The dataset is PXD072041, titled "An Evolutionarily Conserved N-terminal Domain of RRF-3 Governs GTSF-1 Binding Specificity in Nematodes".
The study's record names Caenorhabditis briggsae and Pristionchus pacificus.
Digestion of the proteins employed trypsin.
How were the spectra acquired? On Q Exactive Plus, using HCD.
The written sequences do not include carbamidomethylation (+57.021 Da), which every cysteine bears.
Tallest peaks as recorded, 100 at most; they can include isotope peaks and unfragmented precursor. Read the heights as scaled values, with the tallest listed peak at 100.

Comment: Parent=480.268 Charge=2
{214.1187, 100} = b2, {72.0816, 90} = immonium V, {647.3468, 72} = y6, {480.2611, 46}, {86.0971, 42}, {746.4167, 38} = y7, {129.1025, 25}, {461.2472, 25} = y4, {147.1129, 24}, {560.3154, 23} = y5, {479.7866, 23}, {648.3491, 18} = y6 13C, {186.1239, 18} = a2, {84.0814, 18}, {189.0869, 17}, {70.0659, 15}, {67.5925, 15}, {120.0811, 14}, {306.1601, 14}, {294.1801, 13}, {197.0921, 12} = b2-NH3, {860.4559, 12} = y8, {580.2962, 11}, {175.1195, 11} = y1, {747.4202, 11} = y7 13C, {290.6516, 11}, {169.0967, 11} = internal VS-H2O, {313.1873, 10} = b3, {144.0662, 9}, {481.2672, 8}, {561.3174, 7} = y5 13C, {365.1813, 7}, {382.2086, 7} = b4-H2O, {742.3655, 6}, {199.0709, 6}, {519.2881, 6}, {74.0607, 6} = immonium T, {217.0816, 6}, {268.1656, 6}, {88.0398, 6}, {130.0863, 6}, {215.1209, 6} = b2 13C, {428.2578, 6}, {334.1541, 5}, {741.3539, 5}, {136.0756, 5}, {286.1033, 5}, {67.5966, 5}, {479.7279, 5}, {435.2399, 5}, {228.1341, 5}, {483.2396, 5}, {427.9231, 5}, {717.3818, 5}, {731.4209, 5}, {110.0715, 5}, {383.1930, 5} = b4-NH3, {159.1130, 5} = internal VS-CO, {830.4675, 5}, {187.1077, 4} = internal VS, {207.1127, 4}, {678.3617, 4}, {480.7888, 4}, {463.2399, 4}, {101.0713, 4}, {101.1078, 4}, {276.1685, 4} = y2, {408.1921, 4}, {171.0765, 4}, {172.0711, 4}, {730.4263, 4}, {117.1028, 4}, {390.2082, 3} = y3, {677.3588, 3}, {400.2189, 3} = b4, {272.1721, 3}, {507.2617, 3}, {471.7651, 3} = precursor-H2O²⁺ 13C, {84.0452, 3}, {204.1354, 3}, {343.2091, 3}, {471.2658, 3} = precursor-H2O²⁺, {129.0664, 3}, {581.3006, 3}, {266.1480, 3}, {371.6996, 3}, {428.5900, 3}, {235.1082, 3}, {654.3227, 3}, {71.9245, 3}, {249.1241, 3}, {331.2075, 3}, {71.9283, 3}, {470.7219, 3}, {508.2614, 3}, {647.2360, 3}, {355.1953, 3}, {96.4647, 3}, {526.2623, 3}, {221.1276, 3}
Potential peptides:
- VNVSVANTR: secure
Elemental formula: C39H70N14O14; Calculated monoisotopic mass: 958.5196 Da; Intensity explained: 48%; Protein: Trehalase (WBGene00096064, A0A2A6CIC8); Species: Pristionchus pacificus; Order not fixed by the main ion series: none